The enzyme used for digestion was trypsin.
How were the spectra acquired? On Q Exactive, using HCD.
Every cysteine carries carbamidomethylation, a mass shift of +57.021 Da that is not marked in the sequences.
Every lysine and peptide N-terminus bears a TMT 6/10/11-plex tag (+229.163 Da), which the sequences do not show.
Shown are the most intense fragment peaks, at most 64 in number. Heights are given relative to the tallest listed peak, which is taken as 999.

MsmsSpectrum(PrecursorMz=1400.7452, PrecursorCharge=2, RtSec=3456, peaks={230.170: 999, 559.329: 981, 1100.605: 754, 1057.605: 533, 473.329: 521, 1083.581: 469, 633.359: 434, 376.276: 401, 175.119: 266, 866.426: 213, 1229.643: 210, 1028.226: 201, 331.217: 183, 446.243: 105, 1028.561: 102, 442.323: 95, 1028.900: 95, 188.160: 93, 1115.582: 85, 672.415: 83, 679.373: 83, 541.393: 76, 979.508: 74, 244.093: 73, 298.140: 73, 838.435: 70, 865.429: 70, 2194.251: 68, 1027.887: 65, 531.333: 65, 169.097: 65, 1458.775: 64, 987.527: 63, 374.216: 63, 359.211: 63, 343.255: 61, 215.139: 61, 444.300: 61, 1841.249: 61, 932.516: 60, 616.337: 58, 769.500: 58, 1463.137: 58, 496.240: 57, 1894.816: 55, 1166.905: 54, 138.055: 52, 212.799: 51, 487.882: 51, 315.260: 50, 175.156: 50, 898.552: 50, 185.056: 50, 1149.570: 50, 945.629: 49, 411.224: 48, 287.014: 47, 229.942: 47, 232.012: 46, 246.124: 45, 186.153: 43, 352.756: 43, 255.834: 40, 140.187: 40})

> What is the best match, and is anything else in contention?
TLDLSNNQLTEIPAELADCPK [firm]

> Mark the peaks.
230.170	intact tag
559.329	b3
473.329	y2
633.359	y3
376.276	y1
1229.643	y9
331.217	b1
1115.582	b8
672.415	b4
298.140	internal PAE
531.333	a3
1458.775	b11
987.527	b7
444.300	b2
932.516	y6
616.337	y3-NH3
411.224	internal EIPA

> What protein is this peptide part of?
Leucine-rich repeat-containing protein 47 (Lrrc47, Q505F5), residues 208 to 228.